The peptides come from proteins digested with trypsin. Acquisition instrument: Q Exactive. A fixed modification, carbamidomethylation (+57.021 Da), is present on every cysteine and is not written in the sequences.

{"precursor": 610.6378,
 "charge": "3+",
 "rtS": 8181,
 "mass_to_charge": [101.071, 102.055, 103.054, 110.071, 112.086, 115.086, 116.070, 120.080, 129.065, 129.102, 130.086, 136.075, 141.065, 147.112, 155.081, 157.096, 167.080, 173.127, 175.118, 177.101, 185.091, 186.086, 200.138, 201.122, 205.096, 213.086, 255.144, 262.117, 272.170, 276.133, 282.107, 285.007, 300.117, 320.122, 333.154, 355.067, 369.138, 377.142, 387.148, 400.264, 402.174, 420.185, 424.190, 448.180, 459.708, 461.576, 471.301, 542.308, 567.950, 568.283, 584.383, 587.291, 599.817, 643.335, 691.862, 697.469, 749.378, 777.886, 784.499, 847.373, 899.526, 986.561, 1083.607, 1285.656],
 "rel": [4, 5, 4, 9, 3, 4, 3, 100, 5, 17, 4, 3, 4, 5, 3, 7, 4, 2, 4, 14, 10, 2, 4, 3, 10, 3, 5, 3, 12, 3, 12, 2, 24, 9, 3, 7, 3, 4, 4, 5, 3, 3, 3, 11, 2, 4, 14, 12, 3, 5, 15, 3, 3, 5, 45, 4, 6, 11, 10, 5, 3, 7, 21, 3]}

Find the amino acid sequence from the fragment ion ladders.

With a charge of 3+, the precursor at m/z 610.6378 amounts to 1828.892 Da as a neutral molecule.

Reading from the C-terminal end, the y series starts at water plus a proton (19.018):
y1 175.118: +156.100 = R
y2 272.170: +97.052 = P
y3 400.264: +128.094 = K
y4 471.301: +71.037 = A
y5 584.383: +113.082 = L/I
y6 697.469: +113.086 = L/I
y7 784.499: +87.030 = S
y8 899.526: +115.027 = D
y9 986.561: +87.035 = S
y10 1083.607: +97.046 = P
y12 1285.656: +202.049 = a gap that could be D + S
MH+ exceeds the last y ion by 544.24, corresponding to unidentified residues

b ions read from the N-terminal end; the starting point is a proton (1.007):
b ion 129.065: +128.058 = a gap that could be Q, or A + G
b ion 276.133: +147.068 = F
b ion 333.154: +57.021 = G
b ion 448.180: +115.026 = D

b 448.180 plus y 1285.656 differs from the neutral mass plus two protons by 97.07 = P

What the steps support is [128.058]FGDP[202.049]PSDSLLAKPR; they leave the rest open. Mass does not tell L from I, so L stands for either.

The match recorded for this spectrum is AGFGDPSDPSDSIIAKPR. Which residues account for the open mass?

The gap of 128.058 is AG, calculated 128.059.
The gap of 202.049 is SD, calculated 202.059.
Whole peptide: calculated 1828.896 Da, measured 1828.892.

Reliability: firm, 99%
Ion assignments:
y1	175.118
y2	272.170
y3	400.264
y4	471.301
y5	584.383
y6	697.469
y7	784.499
y8	899.526
y9	986.561
y10	1083.607
y10(2+)	542.308
y11(2+)	599.817
y12	1285.656
y12(2+)	643.335
y13(2+)	691.862
y14(2+)	749.378
y15(2+)	777.886
y16(3+)	567.950
b2	129.065
b3	276.133
b4	333.154
b5	448.180
y2-17	255.144
a2	101.071
a5	420.185
int PS-28	157.096
int PS-18	167.080
int SI-28	173.127
int GF-28	177.101
int PS	185.091
int AK	200.138
int SI	201.122
int GF	205.096
int DP	213.086
int GFG	262.117
int DPS-18	282.107
int DPS	300.117
int FGD	320.122
int GFGD	377.142
int SDPS	387.148
imm(R-17)	112.086
imm(F)	120.080
y16(3+) iso1	568.283